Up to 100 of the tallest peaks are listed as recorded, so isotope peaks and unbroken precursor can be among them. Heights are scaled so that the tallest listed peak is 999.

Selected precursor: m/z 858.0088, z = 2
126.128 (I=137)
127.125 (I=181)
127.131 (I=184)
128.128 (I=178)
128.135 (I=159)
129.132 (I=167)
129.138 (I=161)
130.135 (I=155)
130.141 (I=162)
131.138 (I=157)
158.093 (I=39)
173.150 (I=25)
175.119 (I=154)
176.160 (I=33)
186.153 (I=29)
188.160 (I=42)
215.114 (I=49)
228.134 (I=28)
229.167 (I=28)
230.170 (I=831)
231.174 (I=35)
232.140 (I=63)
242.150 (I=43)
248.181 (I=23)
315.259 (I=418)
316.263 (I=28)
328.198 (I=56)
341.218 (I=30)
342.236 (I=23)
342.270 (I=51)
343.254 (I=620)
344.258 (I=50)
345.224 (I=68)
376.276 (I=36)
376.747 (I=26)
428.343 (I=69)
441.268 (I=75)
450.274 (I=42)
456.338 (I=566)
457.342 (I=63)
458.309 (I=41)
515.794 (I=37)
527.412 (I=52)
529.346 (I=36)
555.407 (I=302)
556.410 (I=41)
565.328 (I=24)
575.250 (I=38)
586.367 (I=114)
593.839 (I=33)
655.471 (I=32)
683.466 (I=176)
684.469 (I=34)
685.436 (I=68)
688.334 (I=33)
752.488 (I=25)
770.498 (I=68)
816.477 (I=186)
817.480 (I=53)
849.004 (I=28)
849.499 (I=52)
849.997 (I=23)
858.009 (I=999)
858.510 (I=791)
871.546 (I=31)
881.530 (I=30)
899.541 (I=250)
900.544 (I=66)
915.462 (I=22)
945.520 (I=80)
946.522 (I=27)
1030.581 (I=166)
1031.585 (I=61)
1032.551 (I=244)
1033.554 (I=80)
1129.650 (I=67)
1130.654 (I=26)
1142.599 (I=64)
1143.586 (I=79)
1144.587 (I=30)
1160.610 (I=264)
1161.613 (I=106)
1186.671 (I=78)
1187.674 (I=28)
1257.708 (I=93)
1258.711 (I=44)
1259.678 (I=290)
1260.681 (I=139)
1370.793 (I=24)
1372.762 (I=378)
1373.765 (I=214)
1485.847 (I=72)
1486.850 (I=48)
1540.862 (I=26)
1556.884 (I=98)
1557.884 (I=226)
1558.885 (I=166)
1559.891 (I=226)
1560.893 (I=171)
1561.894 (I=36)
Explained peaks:
126.13 → reporter
127.13 → reporter
127.13 → reporter
128.13 → reporter
128.14 → reporter
129.13 → reporter
129.14 → reporter
130.14 → reporter
130.14 → reporter
131.14 → reporter
158.09 → y1-NH3
175.12 → y1
215.11 → y2-NH3
228.13 → VQ internal
230.17 → cleaved tag
231.17 → cleaved tag M+1
232.14 → y2
242.15 → GAI internal
315.26 → a1
316.26 → a1 M+1
328.20 → y3-NH3
341.22 → LVQ internal
343.25 → b1
344.26 → b1 M+1
345.22 → y3
428.34 → a2
456.34 → b2
457.34 → b2 M+1
458.31 → y4
527.41 → a3
529.35 → y5
555.41 → b3
556.41 → b3 M+1
586.37 → y6
655.47 → a4
683.47 → b4
684.47 → b4 M+1
685.44 → y7
752.49 → b5-H2O
770.50 → b5
816.48 → y8
817.48 → y8 M+1
849.00 → precursor-H2O²⁺
849.50 → precursor-NH3²⁺
850.00 → precursor-NH3²⁺ M+1
858.01 → precursor²⁺
858.51 → precursor²⁺ M+1
871.55 → a6
881.53 → b6-H2O
899.54 → b6
900.54 → b6 M+1
945.52 → y9
946.52 → y9 M+1
1030.58 → b7
1031.59 → b7 M+1
1032.55 → y10
1033.55 → y10 M+1
1129.65 → b8
1130.65 → b8 M+1
1142.60 → y11-H2O
1143.59 → y11-NH3
1144.59 → y11-NH3 M+1
1160.61 → y11
1161.61 → y11 M+1
1186.67 → b9
1187.67 → b9 M+1
1257.71 → b10
1258.71 → b10 M+1
1259.68 → y12
1260.68 → y12 M+1
1370.79 → b11
1372.76 → y13
1373.77 → y13 M+1
Candidate sequences:
1) [+229.1629]-ILVQSEMVGAIIGR [near certain]
Elemental formula: C73[13C]4H136N19[15N]O21S; Calculated monoisotopic mass: 1714.0014 Da; Share of listed intensity explained: 87%; Protein's organism: Drosophila melanogaster

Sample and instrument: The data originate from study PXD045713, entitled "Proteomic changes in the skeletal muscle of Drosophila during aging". The sample originates from Drosophila melanogaster. The sample: run type: fraction series; strain: w1118; material: thorax (skeletal muscle), male; mixed conditions: age 1 week and 8 weeks; fraction: 13. Proteolysis was carried out with trypsin. The mass spectrometer used was Orbitrap Fusion, with HCD as the fragmentation method.